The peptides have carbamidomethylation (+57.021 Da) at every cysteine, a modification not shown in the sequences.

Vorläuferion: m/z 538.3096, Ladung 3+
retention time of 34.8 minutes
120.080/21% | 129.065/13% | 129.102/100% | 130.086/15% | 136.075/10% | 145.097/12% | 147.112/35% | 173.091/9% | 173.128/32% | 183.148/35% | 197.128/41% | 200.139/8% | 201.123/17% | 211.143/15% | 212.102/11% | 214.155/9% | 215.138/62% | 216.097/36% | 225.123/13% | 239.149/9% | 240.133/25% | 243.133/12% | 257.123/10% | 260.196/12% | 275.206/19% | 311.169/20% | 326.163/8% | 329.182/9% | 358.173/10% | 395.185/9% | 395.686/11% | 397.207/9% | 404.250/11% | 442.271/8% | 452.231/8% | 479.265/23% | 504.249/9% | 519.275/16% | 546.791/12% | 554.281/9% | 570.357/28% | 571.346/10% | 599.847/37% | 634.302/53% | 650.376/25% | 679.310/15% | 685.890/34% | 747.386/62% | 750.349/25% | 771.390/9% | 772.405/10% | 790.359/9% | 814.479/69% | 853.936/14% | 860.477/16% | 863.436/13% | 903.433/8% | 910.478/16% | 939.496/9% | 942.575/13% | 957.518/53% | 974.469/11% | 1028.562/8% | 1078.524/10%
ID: ELATGAQKPFPNVIK
ID confidence: 90%
Modifications: none | Chemical formula: C74H121N19O21 | Calculated monoisotopic mass: 1611.8984 Da | Mass error: +5.3 ppm | Share of listed intensity explained: 40% | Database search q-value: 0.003 | Residues whose order the peaks leave open: E1-L2, G5-Q7, P9-F10, P11-V13
Fragment ions: 120.080 -> imm F, 129.102 -> y1-H2O, 130.086 -> y1-NH3, 147.112 -> y1, 215.138 -> a2, 225.123 -> b2-H2O, 243.133 -> b2, 257.123 -> int GAQ, 260.196 -> y2, 311.169 -> int PNV, 358.173 -> int TGAQ, 397.207 -> b4-H2O, 570.357 -> y5, 599.847 -> y11(2+), 650.376 -> y12(2+), 685.890 -> y13(2+), 814.479 -> y7, 942.575 -> y8

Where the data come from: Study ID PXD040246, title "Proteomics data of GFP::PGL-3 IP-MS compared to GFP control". The sample originates from Caenorhabditis elegans. Sample details: material: embryos; treatment: heat stress (26 °C); extract: GFP-Trap immunoprecipitation. enzyme=trypsin. Measured on Orbitrap Exploris 480 (HCD).